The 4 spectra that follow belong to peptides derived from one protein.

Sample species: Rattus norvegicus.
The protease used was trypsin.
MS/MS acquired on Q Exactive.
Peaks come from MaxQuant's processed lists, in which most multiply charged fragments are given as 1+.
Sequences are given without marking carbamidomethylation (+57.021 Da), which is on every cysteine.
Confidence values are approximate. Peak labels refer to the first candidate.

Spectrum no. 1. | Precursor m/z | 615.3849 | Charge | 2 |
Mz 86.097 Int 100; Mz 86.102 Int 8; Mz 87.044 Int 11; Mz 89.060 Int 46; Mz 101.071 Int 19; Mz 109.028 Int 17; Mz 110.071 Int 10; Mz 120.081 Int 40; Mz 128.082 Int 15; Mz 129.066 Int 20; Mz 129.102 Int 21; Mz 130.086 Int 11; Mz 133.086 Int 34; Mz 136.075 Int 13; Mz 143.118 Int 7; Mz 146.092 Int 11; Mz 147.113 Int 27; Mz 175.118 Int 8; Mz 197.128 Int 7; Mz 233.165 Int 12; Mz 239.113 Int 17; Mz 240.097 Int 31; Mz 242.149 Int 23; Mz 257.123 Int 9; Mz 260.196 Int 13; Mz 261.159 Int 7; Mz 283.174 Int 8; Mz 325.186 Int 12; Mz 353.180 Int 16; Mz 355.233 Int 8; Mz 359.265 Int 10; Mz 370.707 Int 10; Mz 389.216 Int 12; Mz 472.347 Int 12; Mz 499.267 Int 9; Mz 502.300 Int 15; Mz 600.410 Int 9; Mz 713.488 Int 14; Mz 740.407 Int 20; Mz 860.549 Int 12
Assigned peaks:
86.10  Imm-L/I
101.07  a1
120.08  Imm-F
129.10  y1-H2O
130.09  y1-NH3
147.11  y1
233.17  internal LF-CO
239.11  b2-H2O
240.10  b2-NH3
242.15  internal QL
257.12  b2
260.20  y2
261.16  internal LF
353.18  b3-NH3
355.23  internal IQL
359.27  y3
389.22  internal QLF
472.35  y4
499.27  b4-H2O
502.30  internal QLFI
600.41  y5
713.49  y6
740.41  b6-H2O
860.55  y7
What it could be:
1) QQLFIQLVLK, confident

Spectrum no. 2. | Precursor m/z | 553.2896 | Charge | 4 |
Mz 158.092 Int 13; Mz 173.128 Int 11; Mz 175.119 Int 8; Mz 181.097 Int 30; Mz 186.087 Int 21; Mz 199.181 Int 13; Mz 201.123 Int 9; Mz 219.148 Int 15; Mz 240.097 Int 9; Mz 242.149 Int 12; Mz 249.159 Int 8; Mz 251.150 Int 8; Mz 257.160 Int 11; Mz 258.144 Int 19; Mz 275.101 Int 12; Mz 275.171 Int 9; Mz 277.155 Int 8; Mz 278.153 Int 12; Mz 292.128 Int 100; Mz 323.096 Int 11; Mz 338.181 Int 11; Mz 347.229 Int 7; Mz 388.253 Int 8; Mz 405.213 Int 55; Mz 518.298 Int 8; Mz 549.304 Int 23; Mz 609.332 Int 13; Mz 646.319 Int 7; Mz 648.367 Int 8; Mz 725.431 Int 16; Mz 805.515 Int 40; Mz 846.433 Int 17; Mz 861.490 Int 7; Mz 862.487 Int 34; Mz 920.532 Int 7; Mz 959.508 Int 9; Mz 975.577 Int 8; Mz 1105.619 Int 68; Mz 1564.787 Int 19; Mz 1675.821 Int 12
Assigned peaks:
158.09  internal QG-CO
173.13  internal SL-CO
186.09  internal QG
201.12  internal SL
242.15  internal QL
251.15  internal LH
257.16  y2-H2O
258.14  y2-NH3
275.10  b2-NH3
275.17  y2
292.13  b2
338.18  internal LHS
388.25  y3
405.21  b3
518.30  b4
725.43  y6
862.49  y7
975.58  y8
1564.79  y14
1675.82  y15-NH3
What it could be:
1) YQLLQGGSEQMLHSLHLQK, confident

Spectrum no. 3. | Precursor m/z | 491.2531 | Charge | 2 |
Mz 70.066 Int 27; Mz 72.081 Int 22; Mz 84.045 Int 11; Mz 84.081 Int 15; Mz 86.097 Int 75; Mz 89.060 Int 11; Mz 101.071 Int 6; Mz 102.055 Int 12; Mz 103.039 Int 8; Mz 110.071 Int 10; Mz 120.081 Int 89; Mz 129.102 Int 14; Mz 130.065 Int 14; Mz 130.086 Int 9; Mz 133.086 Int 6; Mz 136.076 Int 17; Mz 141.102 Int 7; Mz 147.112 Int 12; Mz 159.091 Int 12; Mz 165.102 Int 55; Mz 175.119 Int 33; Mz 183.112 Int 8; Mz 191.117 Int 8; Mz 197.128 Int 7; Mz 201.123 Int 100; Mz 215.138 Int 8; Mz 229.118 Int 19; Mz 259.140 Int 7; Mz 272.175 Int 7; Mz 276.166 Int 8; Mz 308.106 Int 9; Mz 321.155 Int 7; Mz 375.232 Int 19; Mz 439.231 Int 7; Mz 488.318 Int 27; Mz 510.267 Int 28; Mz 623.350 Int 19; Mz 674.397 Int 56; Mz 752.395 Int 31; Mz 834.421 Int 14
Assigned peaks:
72.08  Imm-V
86.10  Imm-L/I
120.08  Imm-F
159.09  Imm-W
175.12  y1
183.11  internal VT-H2O
201.12  internal VT
259.14  y2-NH3
276.17  y2
308.11  b2
375.23  y3
488.32  y4
674.40  y5
834.42  y6
What it could be:
1) FCWIVTR, confident

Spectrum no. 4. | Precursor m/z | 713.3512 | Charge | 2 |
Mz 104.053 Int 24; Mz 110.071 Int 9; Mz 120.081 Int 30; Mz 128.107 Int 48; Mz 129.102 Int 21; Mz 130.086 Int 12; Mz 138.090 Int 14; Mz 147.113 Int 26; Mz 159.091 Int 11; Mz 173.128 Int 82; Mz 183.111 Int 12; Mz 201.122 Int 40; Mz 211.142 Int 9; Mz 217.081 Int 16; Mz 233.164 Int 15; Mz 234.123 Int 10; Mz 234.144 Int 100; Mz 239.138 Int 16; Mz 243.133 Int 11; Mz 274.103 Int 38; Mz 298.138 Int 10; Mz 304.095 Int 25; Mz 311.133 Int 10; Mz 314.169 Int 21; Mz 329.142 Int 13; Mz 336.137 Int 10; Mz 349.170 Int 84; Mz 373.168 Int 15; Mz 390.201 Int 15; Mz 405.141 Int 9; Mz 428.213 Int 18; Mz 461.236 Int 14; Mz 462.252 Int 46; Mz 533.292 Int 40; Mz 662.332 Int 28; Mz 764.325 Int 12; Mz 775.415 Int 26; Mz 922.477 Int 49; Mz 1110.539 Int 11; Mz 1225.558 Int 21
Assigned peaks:
104.05  Imm-M
120.08  Imm-F
129.10  y1-H2O
130.09  y1-NH3
147.11  y1
173.13  a2
183.11  b2-H2O
201.12  b2
217.08  internal TD
234.14  y2
243.13  internal LE
274.10  internal TDG
298.14  b3-H2O
304.10  internal DGM
314.17  internal LEA
336.14  internal GMF
349.17  y3
373.17  b4
390.20  internal FLE
405.14  internal TDGM
461.24  internal FLEA
462.25  y4
533.29  y5
662.33  y6
775.42  y7
922.48  y8
1110.54  y10
1225.56  y11
What it could be:
1) VTDGMFLEALN[+0.9840]SK, confident

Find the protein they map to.
Unconventional myosin-Id (Myo1d, Q63357).

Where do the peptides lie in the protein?
YQLLQGGSEQMLHSLHLQK (205-223), FCWIVTR (352-358), QQLFIQLVLK (408-417), VTDGMFLEALNSK (466-478).

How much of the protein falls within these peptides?
5% coverage, from 49 of 1006 residues.